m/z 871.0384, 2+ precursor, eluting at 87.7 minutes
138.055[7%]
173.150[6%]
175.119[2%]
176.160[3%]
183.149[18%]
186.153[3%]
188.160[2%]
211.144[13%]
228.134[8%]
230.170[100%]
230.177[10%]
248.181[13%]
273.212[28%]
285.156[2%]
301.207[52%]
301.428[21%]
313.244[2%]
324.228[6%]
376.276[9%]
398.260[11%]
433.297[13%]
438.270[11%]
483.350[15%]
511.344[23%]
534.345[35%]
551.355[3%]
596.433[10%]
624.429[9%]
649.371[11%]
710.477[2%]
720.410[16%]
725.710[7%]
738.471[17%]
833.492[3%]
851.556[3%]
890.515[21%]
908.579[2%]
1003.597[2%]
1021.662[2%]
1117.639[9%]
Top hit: [TMT6plex]-APIINIGIADTGK[TMT6plex]
How sure: confident
Modified residues: a TMT 6/10/11-plex tag on the N-terminus and a TMT 6/10/11-plex tag on K13 | Monoisotopic mass: 1740.0551 Da | Explained intensity: 86% | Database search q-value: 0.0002 | Organism: Mus musculus
Fragment matches:
183.149  int(PI-CO)
211.144  int(PI)
228.134  int(IN)
230.170  cleaved tag
273.212  a1+
285.156  int(NIG)
301.207  b1+
324.228  int(PII)
376.276  y1+
398.260  b2+
433.297  y2+
438.270  int(PIIN)
483.350  a3+
511.344  b3+
534.345  y3+
551.355  int(PIINI)
596.433  a4+
624.429  b4+
649.371  y4+
710.477  a5+
720.410  y5+
738.471  b5+
833.492  y6+
851.556  b6+
890.515  y7+
908.579  b7+
1003.597  y8+
1021.662  b8+
1117.639  y9+

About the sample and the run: Species sampled: Mus musculus. The sample: run type: fraction series; material: hippocampus; time: 12 months of age; extract: RIPA-insoluble fraction (8 M urea, 2% SDS); tmt mix: wild type and N40K transgenic; fraction: 25. The digesting enzyme was trypsin. Recorded with HCD fragmentation (instrument: Q Exactive HF).